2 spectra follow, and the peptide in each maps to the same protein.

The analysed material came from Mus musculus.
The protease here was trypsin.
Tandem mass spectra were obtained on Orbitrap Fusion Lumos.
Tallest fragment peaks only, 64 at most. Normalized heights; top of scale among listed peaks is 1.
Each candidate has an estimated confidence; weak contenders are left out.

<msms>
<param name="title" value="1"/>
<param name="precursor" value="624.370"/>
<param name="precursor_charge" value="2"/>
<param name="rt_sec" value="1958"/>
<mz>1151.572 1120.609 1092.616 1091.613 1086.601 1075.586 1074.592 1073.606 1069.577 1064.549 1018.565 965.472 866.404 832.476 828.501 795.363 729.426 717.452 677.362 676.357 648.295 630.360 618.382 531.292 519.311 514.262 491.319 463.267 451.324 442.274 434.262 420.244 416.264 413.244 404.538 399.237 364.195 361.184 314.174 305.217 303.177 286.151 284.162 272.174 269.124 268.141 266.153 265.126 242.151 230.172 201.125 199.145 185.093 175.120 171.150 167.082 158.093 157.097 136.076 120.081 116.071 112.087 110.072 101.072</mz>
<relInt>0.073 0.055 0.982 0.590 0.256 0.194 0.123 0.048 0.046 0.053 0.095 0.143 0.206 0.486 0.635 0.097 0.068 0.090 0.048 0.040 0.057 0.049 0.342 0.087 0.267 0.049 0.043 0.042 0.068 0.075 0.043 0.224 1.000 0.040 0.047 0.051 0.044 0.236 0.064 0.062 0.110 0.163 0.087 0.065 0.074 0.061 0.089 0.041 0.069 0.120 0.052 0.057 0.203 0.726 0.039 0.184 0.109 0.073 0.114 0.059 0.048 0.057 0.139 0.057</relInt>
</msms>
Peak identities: 416.264: y3; 175.120: y1; 828.501: y7; 832.476: b5; 618.382: b3; 519.311: b2; 420.244: b1; 286.151: y2-NH3; 303.177: y2; 158.093: y1-NH3; 717.452: b4; 266.153: y4++; 531.292: y4; 242.151: internal IQ; 729.426: y6; 314.174: internal VVD; 305.217: intact tag; 199.145: internal VV; 112.087: imm(R-NH3); 101.072: imm(Q); 399.237: y3-NH3; 514.262: y4-NH3; 630.360: y5; 491.319: a2; 413.244: internal VVVD; 171.150: internal VV-CO
Proposed peptide: (tmtpro)-DVVVDIQR (near certain, 99%)

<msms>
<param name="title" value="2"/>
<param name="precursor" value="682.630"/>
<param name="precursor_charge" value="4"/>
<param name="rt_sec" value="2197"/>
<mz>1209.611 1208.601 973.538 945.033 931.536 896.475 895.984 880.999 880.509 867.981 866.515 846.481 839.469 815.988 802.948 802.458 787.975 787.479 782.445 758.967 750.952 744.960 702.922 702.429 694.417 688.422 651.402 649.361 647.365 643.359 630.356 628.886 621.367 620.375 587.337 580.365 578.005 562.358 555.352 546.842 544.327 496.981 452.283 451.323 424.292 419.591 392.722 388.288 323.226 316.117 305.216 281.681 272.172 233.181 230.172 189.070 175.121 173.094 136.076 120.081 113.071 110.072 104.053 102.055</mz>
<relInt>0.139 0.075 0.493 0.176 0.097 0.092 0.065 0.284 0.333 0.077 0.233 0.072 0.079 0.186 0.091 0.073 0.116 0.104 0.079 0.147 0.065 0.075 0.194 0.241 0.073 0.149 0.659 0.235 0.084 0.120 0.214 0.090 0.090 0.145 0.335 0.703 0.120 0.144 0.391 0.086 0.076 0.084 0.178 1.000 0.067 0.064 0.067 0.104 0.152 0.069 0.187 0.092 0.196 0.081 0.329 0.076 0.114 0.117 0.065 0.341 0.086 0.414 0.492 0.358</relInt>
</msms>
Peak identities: 451.323: y1; 580.365: y2; 651.402: y3; 973.538: b12++; 104.053: imm(M); 555.352: b4++; 102.055: imm(E); 120.081: imm(F); 587.337: b10+++; 880.509: b10++; 702.429: b6++; 649.361: b12+++; 630.356: b11+++; 305.216: intact tag; 815.988: b9++; 945.033: b11++; 758.967: b7++; 620.375: b5-NH3++; 562.358: y2-H2O; 787.975: b8++ 13C; 787.479: b8++; 281.681: y2-H2O++; 628.886: b5++; 546.842: b4-NH3++; 839.469: y5; 782.445: y4; 189.070: internal GM; 544.327: b9+++; 316.117: internal GEE; 419.591: b5+++
Proposed peptide: (tmtpro)-RK(tmtpro)TDFFIGGEEGMAEK(tmtpro) (near certain, 99%)

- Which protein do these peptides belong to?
  Nuclear migration protein nudC (Nudc, O35685).

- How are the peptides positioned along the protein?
  RKTDFFIGGEEGMAEK (38-53), DVVVDIQR (198-205).

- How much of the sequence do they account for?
  24 of 332 residues, which is 7%.